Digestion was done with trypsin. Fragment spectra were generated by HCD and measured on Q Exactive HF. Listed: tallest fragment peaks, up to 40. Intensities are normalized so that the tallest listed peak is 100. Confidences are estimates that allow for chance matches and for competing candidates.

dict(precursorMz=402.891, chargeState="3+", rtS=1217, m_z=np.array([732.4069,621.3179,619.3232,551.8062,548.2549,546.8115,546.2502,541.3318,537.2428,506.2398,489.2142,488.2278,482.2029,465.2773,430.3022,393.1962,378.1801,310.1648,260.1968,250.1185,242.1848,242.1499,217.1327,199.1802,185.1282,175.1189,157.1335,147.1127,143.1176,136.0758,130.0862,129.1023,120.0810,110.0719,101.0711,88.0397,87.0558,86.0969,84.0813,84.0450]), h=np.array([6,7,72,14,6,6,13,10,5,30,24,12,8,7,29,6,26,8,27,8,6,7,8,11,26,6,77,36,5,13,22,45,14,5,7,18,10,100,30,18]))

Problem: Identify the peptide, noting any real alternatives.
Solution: NYRNTQGILK (99%)

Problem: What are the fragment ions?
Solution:
- 86.10: imm(L/I)
- 129.10: y1-H2O
- 147.11: y1
- 84.08: imm(K-NH3)
- 430.30: y4
- 260.20: y2
- 130.09: y1-NH3
- 84.05: imm(Q-NH3)
- 136.08: imm(Y)
- 541.33: y5-NH3
- 87.06: a1
- 250.12: a2
- 465.28: y8(2+)
- 101.07: imm(Q)
- 546.81: y9(2+)
- 242.18: y2-H2O
- 548.25: b4

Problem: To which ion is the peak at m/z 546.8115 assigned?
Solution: It is y9(2+) at m/z 546.8115: the last 9 residues (YRNTQGILK), charge 2+.

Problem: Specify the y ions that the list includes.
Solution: y1, y2, y4, y8 and y9.

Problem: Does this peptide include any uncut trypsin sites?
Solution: Count: 1. Location: after R3.